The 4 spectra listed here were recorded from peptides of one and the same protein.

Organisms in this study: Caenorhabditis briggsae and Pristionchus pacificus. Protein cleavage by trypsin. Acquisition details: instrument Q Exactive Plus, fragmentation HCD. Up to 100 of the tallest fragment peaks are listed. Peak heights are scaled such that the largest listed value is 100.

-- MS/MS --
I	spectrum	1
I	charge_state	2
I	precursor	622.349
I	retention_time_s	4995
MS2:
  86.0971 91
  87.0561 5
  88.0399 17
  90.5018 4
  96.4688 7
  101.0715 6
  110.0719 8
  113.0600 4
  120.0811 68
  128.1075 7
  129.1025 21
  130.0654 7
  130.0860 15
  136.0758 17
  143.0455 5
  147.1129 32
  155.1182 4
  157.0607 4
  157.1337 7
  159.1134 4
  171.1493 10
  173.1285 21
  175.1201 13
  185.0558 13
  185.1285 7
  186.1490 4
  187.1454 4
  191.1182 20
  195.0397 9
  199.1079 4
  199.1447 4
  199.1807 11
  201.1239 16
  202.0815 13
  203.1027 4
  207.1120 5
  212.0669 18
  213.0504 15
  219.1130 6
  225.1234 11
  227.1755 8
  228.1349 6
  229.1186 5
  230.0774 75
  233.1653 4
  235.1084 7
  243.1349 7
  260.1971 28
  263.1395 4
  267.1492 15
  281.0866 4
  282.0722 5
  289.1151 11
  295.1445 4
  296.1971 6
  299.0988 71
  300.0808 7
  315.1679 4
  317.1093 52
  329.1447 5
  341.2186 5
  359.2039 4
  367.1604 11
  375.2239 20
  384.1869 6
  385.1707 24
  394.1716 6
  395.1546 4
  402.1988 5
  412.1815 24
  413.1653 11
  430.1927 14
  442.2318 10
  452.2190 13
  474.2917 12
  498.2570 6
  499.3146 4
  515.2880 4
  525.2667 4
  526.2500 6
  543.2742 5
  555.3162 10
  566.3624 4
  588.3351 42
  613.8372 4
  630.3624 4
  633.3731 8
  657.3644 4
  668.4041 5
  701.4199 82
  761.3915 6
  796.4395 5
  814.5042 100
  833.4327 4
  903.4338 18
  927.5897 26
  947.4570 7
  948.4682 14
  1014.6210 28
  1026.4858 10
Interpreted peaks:
  86.0971 imm L/I
  87.0561 imm N
  88.0399 a(1)
  129.1025 y(1)-H2O
  130.0860 y(1)-NH3
  147.1129 y(1)
  173.1285 int SL-CO
  199.1807 int LL-CO
  201.1239 int SL
  202.0815 a(2)
  212.0669 b(2)-H2O
  213.0504 b(2)-NH3
  227.1755 int LL
  228.1349 int LN
  229.1186 int DI
  230.0774 b(2)
  260.1971 y(2)
  289.1151 a(3)
  299.0988 b(3)-H2O
  300.0808 b(3)-NH3
  315.1679 int NSL
  317.1093 b(3)
  329.1447 int NVD
  341.2186 int LLN
  375.2239 y(3)
  402.1988 a(4)
  412.1815 b(4)-H2O
  413.1653 b(4)-NH3
  430.1927 b(4)
  442.2318 int LNVD
  474.2917 y(4)
  525.2667 b(5)-H2O
  526.2500 b(5)-NH3
  543.2742 b(5)
  588.3351 y(5)
  613.8372 prec-NH3^2
  701.4199 y(6)
  814.5042 y(7)
  927.5897 y(8)
  1014.6210 y(9)
What it could be:
1. DNSLLLNVDIK (very high)

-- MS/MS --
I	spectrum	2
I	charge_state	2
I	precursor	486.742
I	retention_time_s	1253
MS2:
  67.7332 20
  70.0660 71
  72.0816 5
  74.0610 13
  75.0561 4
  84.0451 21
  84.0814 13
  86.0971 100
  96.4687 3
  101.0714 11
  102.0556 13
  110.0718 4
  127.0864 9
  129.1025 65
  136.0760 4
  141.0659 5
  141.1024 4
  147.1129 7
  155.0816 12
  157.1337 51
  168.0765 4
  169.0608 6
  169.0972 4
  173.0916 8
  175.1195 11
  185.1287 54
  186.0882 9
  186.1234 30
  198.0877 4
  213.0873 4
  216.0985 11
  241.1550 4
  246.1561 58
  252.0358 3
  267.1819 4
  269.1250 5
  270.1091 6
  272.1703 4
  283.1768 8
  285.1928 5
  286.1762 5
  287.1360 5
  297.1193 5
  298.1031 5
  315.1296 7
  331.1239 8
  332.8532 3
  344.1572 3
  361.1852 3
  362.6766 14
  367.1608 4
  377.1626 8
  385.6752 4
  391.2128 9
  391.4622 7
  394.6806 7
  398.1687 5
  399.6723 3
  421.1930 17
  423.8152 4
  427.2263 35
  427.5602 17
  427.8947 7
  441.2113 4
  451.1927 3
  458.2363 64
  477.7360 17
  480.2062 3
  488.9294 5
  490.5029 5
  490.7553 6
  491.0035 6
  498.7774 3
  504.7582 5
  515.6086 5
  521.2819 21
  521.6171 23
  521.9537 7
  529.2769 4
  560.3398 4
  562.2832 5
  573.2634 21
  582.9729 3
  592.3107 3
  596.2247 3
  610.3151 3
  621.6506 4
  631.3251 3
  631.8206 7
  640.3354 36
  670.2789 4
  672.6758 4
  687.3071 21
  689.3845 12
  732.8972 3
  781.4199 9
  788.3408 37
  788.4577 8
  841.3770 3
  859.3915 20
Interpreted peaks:
  70.0660 imm P
  74.0610 imm T
  86.0971 imm L/I
  155.0816 int AT-H2O
  157.1337 a(2)
  173.0916 int AT
  175.1195 y(1)
  185.1287 b(2)
  198.0877 int TN-H2O
  213.0873 int DP
  216.0985 int TN
  246.1561 y(2)
  286.1762 b(3)
  287.1360 y(5)^2
  331.1239 int TND
  344.1572 y(6)^2
  361.1852 y(3)
  385.6752 y(7)-H2O^2
  394.6806 y(7)^2
  421.1930 y(8)-H2O^2
  441.2113 y(4)-NH3
  458.2363 y(4)
  477.7360 prec-H2O^2
  573.2634 y(5)
  670.2789 y(6)-NH3
  687.3071 y(6)
  841.3770 y(8)-H2O
  859.3915 y(8)
What it could be:
1. LATNDPDAR (very high)

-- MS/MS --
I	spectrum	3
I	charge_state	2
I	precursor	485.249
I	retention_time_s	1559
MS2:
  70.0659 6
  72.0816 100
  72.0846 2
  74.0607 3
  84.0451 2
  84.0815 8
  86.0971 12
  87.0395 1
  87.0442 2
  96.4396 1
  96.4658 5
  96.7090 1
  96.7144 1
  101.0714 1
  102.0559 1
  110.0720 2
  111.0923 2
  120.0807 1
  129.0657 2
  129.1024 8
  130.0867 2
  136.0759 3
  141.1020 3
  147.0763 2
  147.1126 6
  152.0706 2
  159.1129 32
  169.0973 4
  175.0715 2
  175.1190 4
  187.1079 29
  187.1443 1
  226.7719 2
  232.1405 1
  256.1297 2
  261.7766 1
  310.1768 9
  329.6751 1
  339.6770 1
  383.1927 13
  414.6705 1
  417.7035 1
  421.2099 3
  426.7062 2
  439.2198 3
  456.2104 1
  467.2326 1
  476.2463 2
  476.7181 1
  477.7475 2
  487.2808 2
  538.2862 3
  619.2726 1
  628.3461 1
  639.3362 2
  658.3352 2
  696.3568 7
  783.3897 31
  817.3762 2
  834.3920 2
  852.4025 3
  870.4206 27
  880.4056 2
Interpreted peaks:
  72.0816 imm V
  74.0607 imm T
  84.0451 imm E-H2O
  84.0815 imm K-NH3
  102.0559 imm E
  129.1024 y(1)-H2O
  130.0867 y(1)-NH3
  136.0759 imm Y
  147.0763 int SS-CO
  147.1126 y(1)
  159.1129 a(2)
  169.0973 b(2)-H2O
  175.0715 int SS
  187.1079 b(2)
  256.1297 b(3)-H2O
  310.1768 y(2)
  339.6770 y(6)-H2O^2
  383.1927 y(7)-H2O^2
  421.2099 y(3)-H2O
  426.7062 y(8)-H2O^2
  439.2198 y(3)
  476.2463 prec-H2O^2
  538.2862 y(4)
  639.3362 y(5)
  696.3568 y(6)
  783.3897 y(7)
  852.4025 y(8)-H2O
  870.4206 y(8)
What it could be:
1. VSSGTVEYK (very high)

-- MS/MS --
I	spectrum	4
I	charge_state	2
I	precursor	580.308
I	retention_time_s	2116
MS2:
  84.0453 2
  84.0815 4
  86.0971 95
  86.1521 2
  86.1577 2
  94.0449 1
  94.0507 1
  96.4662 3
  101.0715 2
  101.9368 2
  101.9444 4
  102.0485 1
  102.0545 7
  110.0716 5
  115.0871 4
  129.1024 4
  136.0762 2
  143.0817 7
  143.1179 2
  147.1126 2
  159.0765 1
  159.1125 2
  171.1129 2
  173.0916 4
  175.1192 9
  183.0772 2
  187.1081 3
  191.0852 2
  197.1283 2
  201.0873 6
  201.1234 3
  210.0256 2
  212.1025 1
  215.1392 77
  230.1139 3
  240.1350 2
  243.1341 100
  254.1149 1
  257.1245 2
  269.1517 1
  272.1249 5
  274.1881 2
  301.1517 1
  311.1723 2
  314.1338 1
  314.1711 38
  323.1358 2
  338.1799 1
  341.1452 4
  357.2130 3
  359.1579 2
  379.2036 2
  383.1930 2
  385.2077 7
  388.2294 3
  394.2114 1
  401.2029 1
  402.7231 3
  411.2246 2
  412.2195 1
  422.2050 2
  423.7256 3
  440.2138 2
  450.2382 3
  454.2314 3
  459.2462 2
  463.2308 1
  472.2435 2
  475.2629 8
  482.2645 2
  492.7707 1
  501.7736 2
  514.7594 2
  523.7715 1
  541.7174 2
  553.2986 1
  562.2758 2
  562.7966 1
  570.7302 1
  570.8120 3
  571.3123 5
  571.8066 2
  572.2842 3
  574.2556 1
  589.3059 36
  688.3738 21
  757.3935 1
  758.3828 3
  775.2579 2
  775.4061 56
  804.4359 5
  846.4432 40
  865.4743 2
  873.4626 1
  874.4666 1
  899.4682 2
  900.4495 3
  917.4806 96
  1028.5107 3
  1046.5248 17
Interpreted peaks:
  84.0453 imm E-H2O
  86.0971 imm L/I
  102.0545 imm E
  115.0871 int AA-CO
  143.0817 int AA
  159.0765 int AS
  159.1125 int SV-CO
  173.0916 int EA-CO
  175.1192 y(1)
  183.0772 int EA-H2O
  187.1081 int SV
  201.0873 int EA
  212.1025 int AAS-H2O
  215.1392 a(2)
  230.1139 int AAS
  243.1341 b(2)
  254.1149 int EAA-H2O
  272.1249 int EAA
  274.1881 y(2)
  301.1517 int SVN
  314.1711 b(3)
  357.2130 a(4)
  359.1579 int EAAS
  379.2036 y(7)-H2O^2
  385.2077 b(4)
  388.2294 y(3)
  423.7256 y(8)^2
  450.2382 y(9)-H2O^2
  454.2314 b(5)-H2O
  459.2462 y(9)^2
  472.2435 b(5)
  475.2629 y(4)
  514.7594 y(10)-H2O^2
  553.2986 b(6)-H2O
  571.3123 b(6)
  572.2842 y(5)-NH3
  589.3059 y(5)
  688.3738 y(6)
  757.3935 y(7)-H2O
  758.3828 y(7)-NH3
  775.4061 y(7)
  846.4432 y(8)
  899.4682 y(9)-H2O
  900.4495 y(9)-NH3
  917.4806 y(9)
  1028.5107 y(10)-H2O
  1046.5248 y(10)
What it could be:
1. IEAASVNSNVR (very high)

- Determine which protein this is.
  Pat-2 (WBGene00109467, A0A2A6BBB1, Pristionchus pacificus).

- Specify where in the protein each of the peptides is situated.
  IEAASVNSNVR (417-427), DNSLLLNVDIK (662-672), VSSGTVEYK (1017-1025), LATNDPDAR (1161-1169).

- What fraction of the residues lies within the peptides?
  The coverage comes to 40 of 1191 residues, or 3%.